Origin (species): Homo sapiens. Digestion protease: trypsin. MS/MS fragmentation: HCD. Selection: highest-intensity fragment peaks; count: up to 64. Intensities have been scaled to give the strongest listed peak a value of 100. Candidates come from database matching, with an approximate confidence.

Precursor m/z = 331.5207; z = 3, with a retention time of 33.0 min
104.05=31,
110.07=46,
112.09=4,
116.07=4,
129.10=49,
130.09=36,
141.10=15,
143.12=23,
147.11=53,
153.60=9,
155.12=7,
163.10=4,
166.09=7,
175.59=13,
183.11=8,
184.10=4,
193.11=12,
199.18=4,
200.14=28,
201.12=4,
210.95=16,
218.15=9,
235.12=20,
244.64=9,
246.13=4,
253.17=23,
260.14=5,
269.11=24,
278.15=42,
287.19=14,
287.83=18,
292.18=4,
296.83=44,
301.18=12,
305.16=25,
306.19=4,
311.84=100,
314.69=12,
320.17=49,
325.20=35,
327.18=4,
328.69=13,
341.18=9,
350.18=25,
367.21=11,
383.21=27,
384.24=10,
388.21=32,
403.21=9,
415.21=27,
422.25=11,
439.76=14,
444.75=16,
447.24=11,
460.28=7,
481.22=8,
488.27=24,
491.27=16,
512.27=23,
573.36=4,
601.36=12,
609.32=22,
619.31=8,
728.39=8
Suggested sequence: NIRPPHMK
Estimated probability: 99%
Alternatives: none close
Chemical formula: C43H73N15O10S | Bond coverage: 7 of 7 | Taxon: Homo sapiens
Matched peaks: 104.05 [imm M] | 110.07 [imm H] | 112.09 [imm R-NH3] | 129.10 [y(1)-H2O] | 130.09 [y(1)-NH3] | 147.11 [y(1)] | 200.14 [a(2)] | 260.14 [y(2)-H2O] | 278.15 [y(2)] | 305.16 [y(5)++] | 367.21 [b(3)-NH3] | 383.21 [y(6)++] | 384.24 [b(3)] | 415.21 [y(3)] | 439.76 [y(7)++] | 488.27 [internal RPPH] | 512.27 [y(4)] | 609.32 [y(5)]